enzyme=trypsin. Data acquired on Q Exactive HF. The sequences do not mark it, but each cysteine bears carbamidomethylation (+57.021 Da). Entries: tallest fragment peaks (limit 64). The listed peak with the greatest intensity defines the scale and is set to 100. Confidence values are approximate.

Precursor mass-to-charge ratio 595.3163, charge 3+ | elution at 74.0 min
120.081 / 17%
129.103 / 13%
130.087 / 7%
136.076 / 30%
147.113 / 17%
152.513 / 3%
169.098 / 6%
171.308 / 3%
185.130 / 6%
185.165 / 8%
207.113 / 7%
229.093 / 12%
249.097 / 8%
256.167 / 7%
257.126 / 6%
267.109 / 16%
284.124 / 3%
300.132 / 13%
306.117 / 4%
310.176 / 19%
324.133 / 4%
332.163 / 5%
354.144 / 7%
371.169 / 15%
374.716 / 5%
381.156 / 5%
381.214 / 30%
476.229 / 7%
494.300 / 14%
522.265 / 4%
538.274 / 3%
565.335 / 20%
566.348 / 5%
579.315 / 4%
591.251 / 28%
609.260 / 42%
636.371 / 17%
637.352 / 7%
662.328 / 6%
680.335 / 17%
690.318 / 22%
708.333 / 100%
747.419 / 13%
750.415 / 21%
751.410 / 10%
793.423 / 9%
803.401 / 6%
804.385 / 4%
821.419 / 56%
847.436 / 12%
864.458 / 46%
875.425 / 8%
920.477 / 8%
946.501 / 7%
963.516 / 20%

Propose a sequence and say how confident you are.
1. EHGGLDVLVNNAAIAYK (99%)

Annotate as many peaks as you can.
708.333 is b7; 821.419 is b8; 864.458 is y8; 609.260 is b6; 381.214 is y3; 136.076 is Y immonium; 591.251 is b6-H2O; 690.318 is b7-H2O; 750.415 is y7; 565.335 is y5; 963.516 is y9; 310.176 is y2; 636.371 is y6; 680.335 is a7; 147.113 is y1; 267.109 is b2; 371.169 is int NNAA; 494.300 is y4; 300.132 is int NNA; 129.103 is y1-H2O; 847.436 is y8-NH3; 229.093 is int NN; 793.423 is a8; 249.097 is b2-H2O; 920.477 is b9; 130.087 is y1-NH3; 946.501 is y9-NH3; 476.229 is b5-H2O; 637.352 is y12-NH3^2; 256.167 is int AAI; 257.126 is int NAA; 803.401 is b8-H2O; 185.130 is int AI; 381.156 is b4; 306.117 is b3-H2O; 324.133 is b3

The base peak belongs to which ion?
The identity of the m/z 708.333 peak is b7: the first 7 residues (EHGGLDV), charge 1+.